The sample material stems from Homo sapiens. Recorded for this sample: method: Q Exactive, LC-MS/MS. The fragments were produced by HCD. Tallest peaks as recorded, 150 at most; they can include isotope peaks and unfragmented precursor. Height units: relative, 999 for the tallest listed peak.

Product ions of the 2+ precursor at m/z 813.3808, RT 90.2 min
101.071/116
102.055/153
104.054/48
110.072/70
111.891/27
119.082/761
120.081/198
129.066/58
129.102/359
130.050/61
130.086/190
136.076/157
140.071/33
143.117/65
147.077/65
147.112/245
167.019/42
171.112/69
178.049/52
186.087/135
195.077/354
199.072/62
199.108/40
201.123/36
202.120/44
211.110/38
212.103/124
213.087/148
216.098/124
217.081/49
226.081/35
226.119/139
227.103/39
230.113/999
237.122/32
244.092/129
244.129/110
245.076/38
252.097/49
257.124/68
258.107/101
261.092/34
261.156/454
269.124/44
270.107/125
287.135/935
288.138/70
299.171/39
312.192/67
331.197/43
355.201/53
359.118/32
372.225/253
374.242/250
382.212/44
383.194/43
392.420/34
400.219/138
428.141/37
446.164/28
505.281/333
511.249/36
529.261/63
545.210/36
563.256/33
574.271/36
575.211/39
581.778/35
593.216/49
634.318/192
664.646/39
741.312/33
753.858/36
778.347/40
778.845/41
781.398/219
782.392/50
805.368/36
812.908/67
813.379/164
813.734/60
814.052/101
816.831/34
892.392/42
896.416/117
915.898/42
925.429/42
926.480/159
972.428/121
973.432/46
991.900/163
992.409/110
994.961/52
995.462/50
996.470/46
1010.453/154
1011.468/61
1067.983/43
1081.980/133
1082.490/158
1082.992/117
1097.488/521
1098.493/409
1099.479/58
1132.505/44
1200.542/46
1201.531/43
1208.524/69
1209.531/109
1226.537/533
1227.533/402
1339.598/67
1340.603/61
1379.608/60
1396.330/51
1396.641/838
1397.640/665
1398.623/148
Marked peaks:
y1 +K 147.112
y2 +N 261.156
y3 +L 374.242
y4 +M 505.281
y5 +E 634.318
y6 +F 781.398
y7 +D 896.416
y8 +N 1010.453
y9 +S 1097.488
y10 +E 1226.537
y11 +L 1339.598
y12 +G 1396.641
b2 +TQ 230.113
b3 +G 287.135
b4 +L 400.219
b5 +E 529.261
y1-H2O 129.102
y1-NH3 130.086
y2-NH3 244.129
y10-H2O 1208.524
y12-NH3 1379.608
y13-H2O^2+ 753.858
b2-H2O 212.103
b2-NH3 213.087
b3-H2O 269.124
b3-NH3 270.107
b4-H2O 382.212
b4-NH3 383.194
b5-H2O 511.249
a2 202.120
a4 372.225
parent^2+ 813.379
internal-GL-CO 143.117
internal-GL 171.112
internal-QG 186.087
internal-ES-H2O 199.072
internal-ES 217.081
internal-EM 261.092
internal-QGL 299.171
Imm-Q 101.071
Imm-E 102.055
Imm-M 104.054
Imm-F 120.081
b3 M+1 288.138
y9 M+1 1098.493
y10 M+1 1227.533
y11 M+1 1340.603
y12 M+1 1397.640
Interpretation: TQGLESNDFEMLNK (confidence 99%)
PTMs: none
Elemental formula: C68H108N18O26S
Monoisotopic mass: 1624.7403 Da
Bond coverage: 12 of 13
Protein match: WD repeat-containing protein 43 (WDR43, Q15061)
Residues: 467-480
Measured neutral mass: 1624.747 Da
Order taken from the database: T1-Q2